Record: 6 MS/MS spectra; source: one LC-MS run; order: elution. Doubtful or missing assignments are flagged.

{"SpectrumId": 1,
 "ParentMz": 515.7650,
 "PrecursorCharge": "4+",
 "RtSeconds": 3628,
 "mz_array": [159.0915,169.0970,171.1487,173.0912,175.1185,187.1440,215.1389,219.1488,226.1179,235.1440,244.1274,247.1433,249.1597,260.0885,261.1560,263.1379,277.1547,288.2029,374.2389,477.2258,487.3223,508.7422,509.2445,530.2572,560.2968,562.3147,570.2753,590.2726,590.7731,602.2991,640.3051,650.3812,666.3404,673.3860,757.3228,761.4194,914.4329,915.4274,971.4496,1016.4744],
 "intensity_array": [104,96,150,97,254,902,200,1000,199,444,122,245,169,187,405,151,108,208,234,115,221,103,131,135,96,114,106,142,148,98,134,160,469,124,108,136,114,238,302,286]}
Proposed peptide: TIGRDDQQGPAAAQ(+0.98)YIINK [highly likely]
Theoretical neutral mass: 2059.0334 Da
Backbone bonds with an ion: 8 of 18
Protein: Leucine/isoleucine/valine transporter subunit, periplasmic-binding component of ABC superfamily (livK1, Q1LKG9)
Location: 146-164
Fragment matches: 261.1560 -> y2 | 374.2389 -> y3 | 487.3223 -> y4 | 650.3812 -> y5 | 215.1389 -> b2 | 914.4329 -> b8 | 971.4496 -> b9 | 570.2753 -> b11^2 | 244.1274 -> y2-17 | 640.3051 -> b6-18 | 477.2258 -> b9-18^2 | 187.1440 -> a2 | 226.1179 -> internal GPA

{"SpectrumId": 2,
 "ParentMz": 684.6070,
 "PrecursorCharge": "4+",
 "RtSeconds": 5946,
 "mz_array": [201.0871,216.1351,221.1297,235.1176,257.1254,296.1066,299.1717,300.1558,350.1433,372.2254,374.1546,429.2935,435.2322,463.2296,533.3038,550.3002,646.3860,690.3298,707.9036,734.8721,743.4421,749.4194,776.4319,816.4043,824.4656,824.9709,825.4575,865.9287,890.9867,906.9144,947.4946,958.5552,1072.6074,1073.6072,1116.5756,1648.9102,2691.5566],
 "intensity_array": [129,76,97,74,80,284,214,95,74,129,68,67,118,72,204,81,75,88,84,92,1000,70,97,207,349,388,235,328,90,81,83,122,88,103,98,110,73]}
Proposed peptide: LGQAETENLMPHDLIN(+0.98)SKPISSAIR [highly likely]
Theoretical neutral mass: 2734.3960 Da
Backbone bonds with an ion: 9 of 24
Protein: DNA-directed RNA polymerase subunit beta (rpoB, Q1LI20)
Location: 483-507
Fragment matches: 533.3038 -> y5 | 646.3860 -> y6 | 743.4421 -> y7 | 372.2254 -> y7^2 | 958.5552 -> y9 | 1073.6072 -> y10 | 707.9036 -> y13^2 | 776.4319 -> y14^2 | 1648.9102 -> y15 | 824.9709 -> y15^2 | 550.3002 -> y15^3 | 299.1717 -> b3 | 201.0871 -> internal AE | 216.1351 -> internal SK | 235.1176 -> internal PH | 257.1254 -> internal GQA | 463.2296 -> internal PHDL

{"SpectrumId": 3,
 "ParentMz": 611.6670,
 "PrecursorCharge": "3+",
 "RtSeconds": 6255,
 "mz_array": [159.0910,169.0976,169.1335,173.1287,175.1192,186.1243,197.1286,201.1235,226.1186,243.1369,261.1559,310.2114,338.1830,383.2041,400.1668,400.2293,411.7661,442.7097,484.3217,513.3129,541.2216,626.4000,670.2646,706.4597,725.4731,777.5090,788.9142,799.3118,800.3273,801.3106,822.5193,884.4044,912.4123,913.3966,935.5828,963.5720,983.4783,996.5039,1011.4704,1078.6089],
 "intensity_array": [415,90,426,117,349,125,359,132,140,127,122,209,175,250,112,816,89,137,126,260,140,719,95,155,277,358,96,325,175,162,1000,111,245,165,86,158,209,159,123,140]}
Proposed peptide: AGKFDEEIVPVLIPQR and a sodium ion in place of a proton (+21.982 Da), position not fixed by the fragments [highly likely]
Protein: Acetyl-CoA acetyltransferase (Acetoacetyl-CoA thiolase) (phaA, Q1LNN6)
Location: 192-207
Fragment matches: 175.1192 -> y1 | 400.2293 -> y3 | 513.3129 -> y4 | 626.4000 -> y5 | 725.4731 -> y6 | 822.5193 -> y7 | 411.7661 -> y7^2 | 788.9142 -> y13^2 | 799.3118 -> b7 | 400.1668 -> b7^2 | 912.4123 -> b8 | 1011.4704 -> b9 | 383.2041 -> y3-17 | 983.4783 -> a9 | 169.1335 -> internal VP-28 | 186.1243 -> internal GK | 197.1286 -> internal VP | 226.1186 -> internal PQ | 310.2114 -> internal IVP

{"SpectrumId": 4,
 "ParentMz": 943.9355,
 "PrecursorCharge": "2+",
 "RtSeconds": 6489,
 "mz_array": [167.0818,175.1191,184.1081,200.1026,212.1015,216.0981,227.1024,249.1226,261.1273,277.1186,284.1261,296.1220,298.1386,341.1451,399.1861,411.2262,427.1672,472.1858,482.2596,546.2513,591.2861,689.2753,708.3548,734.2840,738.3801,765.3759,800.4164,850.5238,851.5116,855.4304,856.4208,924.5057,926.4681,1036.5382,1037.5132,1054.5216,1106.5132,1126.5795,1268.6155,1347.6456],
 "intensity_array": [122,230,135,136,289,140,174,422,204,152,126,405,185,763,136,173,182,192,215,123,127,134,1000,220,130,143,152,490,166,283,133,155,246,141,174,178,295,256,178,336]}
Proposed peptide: (+57.02)-GPEMFDVQAFPEATYK [more likely than not]
Fragment matches: 411.2262 -> y3 | 482.2596 -> y4 | 708.3548 -> y6 | 855.4304 -> y7 | 926.4681 -> y8 | 1054.5216 -> y9 | 1268.6155 -> y11 | 212.1015 -> b2 | 341.1451 -> b3 | 472.1858 -> b4 | 734.2840 -> b6 | 184.1081 -> a2 | 200.1026 -> internal QA | 227.1024 -> internal PE | 298.1386 -> internal PEA | 399.1861 -> internal PEAT

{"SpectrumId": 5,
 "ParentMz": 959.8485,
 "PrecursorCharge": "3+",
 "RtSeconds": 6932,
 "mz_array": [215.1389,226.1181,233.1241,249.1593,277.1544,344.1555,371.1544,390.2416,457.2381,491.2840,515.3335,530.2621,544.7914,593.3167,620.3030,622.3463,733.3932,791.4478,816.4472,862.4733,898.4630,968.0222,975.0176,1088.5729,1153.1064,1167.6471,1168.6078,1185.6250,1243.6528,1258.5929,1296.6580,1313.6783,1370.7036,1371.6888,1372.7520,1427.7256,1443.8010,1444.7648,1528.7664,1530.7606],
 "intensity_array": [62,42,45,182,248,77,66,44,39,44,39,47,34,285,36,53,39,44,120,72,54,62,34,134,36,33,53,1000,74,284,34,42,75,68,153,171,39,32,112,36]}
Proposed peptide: GKQVSSVEIPDVGHAPTFVDAAQIAIAR at M+1 [about even]
Fragment matches: 1372.7520 -> y13 | 1443.8010 -> y14 | 1296.6580 -> b13 | 975.0176 -> b19^2

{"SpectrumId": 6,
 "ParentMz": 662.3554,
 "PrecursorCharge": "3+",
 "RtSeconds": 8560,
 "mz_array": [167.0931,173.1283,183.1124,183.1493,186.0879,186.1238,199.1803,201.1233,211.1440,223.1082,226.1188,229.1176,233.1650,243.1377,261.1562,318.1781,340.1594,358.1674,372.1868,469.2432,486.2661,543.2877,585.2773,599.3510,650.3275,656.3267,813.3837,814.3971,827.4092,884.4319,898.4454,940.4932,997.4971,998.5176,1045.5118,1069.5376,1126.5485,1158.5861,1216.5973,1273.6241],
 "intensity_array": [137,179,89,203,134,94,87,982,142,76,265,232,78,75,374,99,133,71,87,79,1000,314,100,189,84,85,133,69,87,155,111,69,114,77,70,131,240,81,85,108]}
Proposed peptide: DLAGVH(+57.02)YALEFLIPQNK [more likely than not]
Fragment matches: 261.1562 -> y2 | 486.2661 -> y4 | 599.3510 -> y5 | 229.1176 -> b2 | 650.3275 -> b6 | 813.3837 -> b7 | 884.4319 -> b8 | 997.4971 -> b9 | 1126.5485 -> b10 | 1273.6241 -> b11 | 372.1868 -> y3-17 | 469.2432 -> y4-17 | 201.1233 -> a2 | 183.1493 -> internal IP-28 | 211.1440 -> internal IP | 226.1188 -> internal PQ | 340.1594 -> internal PQN

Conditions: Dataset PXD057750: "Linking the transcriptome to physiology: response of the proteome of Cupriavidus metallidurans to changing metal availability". organism=Cupriavidus metallidurans CH34. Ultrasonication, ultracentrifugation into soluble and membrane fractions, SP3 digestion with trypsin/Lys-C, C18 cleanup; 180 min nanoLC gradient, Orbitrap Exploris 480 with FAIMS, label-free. Conditions of this sample: medium: Tris-buffered mineral salt medium with sodium gluconate. Proteins were subjected to digestion with trypsin. Spectra were recorded on Orbitrap Exploris 480 using HCD fragmentation.